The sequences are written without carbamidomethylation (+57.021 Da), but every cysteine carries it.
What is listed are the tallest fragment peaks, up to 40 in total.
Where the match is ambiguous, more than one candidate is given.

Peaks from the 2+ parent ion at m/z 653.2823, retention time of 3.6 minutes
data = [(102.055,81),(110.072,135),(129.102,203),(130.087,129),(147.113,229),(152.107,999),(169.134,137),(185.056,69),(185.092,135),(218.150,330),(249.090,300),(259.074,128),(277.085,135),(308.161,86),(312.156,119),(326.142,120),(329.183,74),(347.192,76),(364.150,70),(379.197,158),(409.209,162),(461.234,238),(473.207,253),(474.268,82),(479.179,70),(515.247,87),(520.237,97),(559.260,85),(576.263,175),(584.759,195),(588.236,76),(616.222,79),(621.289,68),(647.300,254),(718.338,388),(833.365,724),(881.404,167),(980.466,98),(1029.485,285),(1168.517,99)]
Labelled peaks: 147.113 = y1 +K, 218.150 = y2 +A, 347.192 = y3 +E, 461.234 = y4 +N, 576.263 = y5 +D, 647.300 = y6 +A, 718.338 = y7 +A, 833.365 = y8 +D, 1029.485 = y9 +K[Crotonyl], 515.247 = y9++, 277.085 = b2 +M[Oxidation]E, 473.207 = b3 +K[Crotonyl], 588.236 = b4 +D, 129.102 = y1-H2O, 130.087 = y1-NH3, 329.183 = y3-H2O, 259.074 = b2-H2O, 409.209 = b3-CH4SO, 249.090 = a2, 621.289 = prec-CH4SO++, 312.156 = int K[Crotonyl]D, 102.055 = imm. E
Putative peptide: M[Oxidation]EK[Crotonyl]DAADNEAK
Assignment confidence: 99%
Molecular formula: C52H84N14O23S
Precursor mass error: -4.1 ppm
Intensity explained: 61%
Protein: FKBP-type peptidyl-prolyl cis-trans isomerase FkpA (fkpA, P65765)
Location: 117-127
Organism: Escherichia coli
Observed mass: 1304.550 Da
Order not fixed by the main ion series: M1-E2

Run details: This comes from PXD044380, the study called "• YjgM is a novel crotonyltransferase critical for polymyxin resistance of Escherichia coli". The sample comes from Escherichia coli. Conditions of this sample: material: whole-cell protein; genotype: wild type; extract: crotonyl-lysine peptide enrichment. Proteolytic enzyme: trypsin. Run on Q Exactive, fragmented with HCD.